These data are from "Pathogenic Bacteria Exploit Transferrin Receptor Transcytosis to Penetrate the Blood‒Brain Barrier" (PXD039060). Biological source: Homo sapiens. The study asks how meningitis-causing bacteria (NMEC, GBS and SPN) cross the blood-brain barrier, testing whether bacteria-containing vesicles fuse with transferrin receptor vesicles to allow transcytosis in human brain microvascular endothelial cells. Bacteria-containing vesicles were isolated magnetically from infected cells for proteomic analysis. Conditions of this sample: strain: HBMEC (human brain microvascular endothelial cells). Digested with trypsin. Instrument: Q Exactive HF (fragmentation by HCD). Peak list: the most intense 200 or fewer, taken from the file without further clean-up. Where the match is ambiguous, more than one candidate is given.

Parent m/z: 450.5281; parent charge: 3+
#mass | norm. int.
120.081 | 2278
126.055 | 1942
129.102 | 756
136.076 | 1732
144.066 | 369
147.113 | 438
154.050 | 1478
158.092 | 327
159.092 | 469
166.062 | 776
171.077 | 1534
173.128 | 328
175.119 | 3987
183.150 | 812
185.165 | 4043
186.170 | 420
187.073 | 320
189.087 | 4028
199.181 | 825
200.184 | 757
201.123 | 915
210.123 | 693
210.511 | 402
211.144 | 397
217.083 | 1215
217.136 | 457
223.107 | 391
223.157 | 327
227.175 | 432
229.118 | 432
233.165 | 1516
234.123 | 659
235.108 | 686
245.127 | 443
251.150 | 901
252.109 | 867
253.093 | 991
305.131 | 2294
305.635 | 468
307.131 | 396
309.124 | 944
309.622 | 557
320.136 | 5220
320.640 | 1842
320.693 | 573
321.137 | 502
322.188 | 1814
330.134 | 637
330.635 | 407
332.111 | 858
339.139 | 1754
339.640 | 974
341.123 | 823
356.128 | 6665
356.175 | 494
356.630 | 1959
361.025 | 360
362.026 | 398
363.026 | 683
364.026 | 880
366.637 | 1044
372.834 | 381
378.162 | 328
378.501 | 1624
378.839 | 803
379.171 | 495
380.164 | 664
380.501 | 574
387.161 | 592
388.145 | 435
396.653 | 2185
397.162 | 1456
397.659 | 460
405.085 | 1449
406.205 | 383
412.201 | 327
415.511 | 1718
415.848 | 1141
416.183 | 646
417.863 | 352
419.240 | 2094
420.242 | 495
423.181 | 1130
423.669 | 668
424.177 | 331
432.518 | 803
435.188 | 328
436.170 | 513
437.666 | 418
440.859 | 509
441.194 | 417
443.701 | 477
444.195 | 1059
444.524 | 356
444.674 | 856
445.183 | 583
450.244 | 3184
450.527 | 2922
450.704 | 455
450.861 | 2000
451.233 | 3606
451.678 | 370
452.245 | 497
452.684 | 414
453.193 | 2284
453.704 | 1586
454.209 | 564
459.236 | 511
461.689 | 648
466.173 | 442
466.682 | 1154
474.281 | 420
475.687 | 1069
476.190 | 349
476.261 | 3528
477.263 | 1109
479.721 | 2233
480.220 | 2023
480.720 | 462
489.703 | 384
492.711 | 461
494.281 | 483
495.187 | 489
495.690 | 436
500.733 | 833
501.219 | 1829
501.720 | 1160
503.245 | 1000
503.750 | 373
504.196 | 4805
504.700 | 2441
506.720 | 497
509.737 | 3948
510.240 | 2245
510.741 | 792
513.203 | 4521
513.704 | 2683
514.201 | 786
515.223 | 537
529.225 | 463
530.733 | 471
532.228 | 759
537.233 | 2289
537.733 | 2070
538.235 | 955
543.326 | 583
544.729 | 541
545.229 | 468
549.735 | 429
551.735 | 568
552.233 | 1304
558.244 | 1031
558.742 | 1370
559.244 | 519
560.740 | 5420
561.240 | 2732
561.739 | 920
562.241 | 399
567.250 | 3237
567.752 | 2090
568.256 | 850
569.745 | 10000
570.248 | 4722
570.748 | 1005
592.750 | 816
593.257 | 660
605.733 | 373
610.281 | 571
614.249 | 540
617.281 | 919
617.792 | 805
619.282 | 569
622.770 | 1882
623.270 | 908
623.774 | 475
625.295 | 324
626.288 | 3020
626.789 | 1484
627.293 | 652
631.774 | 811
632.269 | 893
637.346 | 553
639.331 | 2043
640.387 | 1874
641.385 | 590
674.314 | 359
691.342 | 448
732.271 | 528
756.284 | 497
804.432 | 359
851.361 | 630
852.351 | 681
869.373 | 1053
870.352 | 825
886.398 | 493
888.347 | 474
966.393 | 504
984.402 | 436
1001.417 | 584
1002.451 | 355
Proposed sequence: SEDLLDYGPFR with a calcium ion in place of two protons (+37.947 Da); the site is not settled (prob. 90%)
Taxon: Homo sapiens | Neutral mass: 1348.562 Da
Fragment matches:
mz,ion
175.119,y1 +R
322.188,y2 +F
419.240,y3 +P
210.123,y3++
476.261,y4 +G
639.331,y5 +Y
396.653,y6++ +D[+37.9469]
453.193,y7++ +L
509.737,y8++ +L
567.250,y9++ +D
378.501,y9+++
631.774,y10++ +E
217.083,b2 +SE
332.111,b3 +D
158.092,y1-NH3
459.236,y4-NH3
444.195,y7-H2O++
500.733,y8-H2O++
501.219,y8-NH3++
558.244,y9-H2O++
558.742,y9-NH3++
622.770,y10-H2O++
189.087,a2
450.527,prec+++
120.081,immonium F
136.076,immonium Y
378.839,y9+++ M+1
379.171,y9+++ M+2
420.242,y3 M+1
450.861,prec+++ M+1
477.263,y4 M+1
501.720,y8-NH3++ M+1
510.240,y8++ M+1
510.741,y8++ M+2
559.244,y9-NH3++ M+1
567.752,y9++ M+1
568.256,y9++ M+2
623.270,y10-H2O++ M+1
623.774,y10-H2O++ M+2